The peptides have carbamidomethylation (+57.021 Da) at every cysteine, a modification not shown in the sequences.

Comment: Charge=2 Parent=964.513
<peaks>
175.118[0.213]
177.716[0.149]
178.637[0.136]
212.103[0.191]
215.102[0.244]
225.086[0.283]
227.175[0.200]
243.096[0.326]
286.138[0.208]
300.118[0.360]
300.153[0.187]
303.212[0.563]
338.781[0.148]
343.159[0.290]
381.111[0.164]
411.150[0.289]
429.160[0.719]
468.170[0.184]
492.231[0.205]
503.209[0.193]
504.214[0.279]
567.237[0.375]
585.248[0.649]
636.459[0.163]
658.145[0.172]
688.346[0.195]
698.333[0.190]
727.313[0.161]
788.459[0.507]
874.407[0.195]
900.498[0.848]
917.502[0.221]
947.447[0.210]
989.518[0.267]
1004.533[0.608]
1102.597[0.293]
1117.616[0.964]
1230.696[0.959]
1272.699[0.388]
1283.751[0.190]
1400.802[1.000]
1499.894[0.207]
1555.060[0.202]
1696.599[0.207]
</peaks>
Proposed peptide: (ac)-AEGEVGLILSEGTVIDRK
Conf.: 0.80
Other contenders: something else, 0.20
Precursor neutral mass: 1927.011 Da
Fragment ions:
<peaks>
175.118[0.213] none
177.716[0.149] none
178.637[0.136] none
212.103[0.191] none
215.102[0.244] a2
225.086[0.283] b2-H2O
227.175[0.200] internal LI
243.096[0.326] b2
286.138[0.208] internal GEV
300.118[0.360] b3
300.153[0.187] none
303.212[0.563] y2
338.781[0.148] none
343.159[0.290] internal GEVG
381.111[0.164] none
411.150[0.289] b4-H2O
429.160[0.719] b4
468.170[0.184] none
492.231[0.205] none
503.209[0.193] none
504.214[0.279] none
567.237[0.375] b6-H2O
585.248[0.649] b6
636.459[0.163] none
658.145[0.172] none
688.346[0.195] none
698.333[0.190] b7
727.313[0.161] none
788.459[0.507] y7
874.407[0.195] none
900.498[0.848] none
917.502[0.221] y8
947.447[0.210] none
989.518[0.267] none
1004.533[0.608] y9
1102.597[0.293] none
1117.616[0.964] y10
1230.696[0.959] y11
1272.699[0.388] none
1283.751[0.190] none
1400.802[1.000] y13
1499.894[0.207] none
1555.060[0.202] none
1696.599[0.207] none
</peaks>

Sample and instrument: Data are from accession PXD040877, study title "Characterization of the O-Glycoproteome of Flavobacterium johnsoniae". Organism(s): Flavobacterium johnsoniae UW101. Sample conditions: strain: UW101; material: soluble fraction; extract: SDS-PAGE gel bands, trypsin digest. Enzyme: trypsin. Instrument | Orbitrap Fusion Lumos.